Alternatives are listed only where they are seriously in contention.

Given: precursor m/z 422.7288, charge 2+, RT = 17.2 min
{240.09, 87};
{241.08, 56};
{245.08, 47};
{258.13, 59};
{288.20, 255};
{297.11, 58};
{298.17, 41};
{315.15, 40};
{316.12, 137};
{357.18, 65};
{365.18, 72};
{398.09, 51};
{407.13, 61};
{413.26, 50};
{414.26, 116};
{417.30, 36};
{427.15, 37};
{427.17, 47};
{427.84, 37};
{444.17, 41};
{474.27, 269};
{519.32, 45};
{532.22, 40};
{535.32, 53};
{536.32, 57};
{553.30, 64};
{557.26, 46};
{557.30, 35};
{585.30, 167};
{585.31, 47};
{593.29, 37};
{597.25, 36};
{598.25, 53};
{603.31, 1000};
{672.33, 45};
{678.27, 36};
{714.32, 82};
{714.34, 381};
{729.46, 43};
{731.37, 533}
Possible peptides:
1. LQEGEIR, 95%
Theoretical neutral mass: 843.4450 Da | Matched intensity: 65% | Bond coverage: 4 of 6 | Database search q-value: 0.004 | Protein's organism: Caulobacter vibrioides | Precursor neutral mass: 843.443 Da | Termini: one end was not made by the enzyme | Residues the ladder does not order: G4-E5, I6-R7
Fragment assignments: y2 at 288.20, internal EGE at 316.12, y6-H2O^2 at 357.18, internal QEGE at 444.17, y4 at 474.27, b5 at 557.26, y5-H2O at 585.30, y5 at 603.31, y6-NH3 at 714.34, y6 at 731.37

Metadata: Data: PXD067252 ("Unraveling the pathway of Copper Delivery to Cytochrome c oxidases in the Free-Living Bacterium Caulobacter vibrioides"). The sample was sourced from Caulobacter vibrioides NA1000. The protease used was trypsin. Acquisition instrument: timsTOF Pro.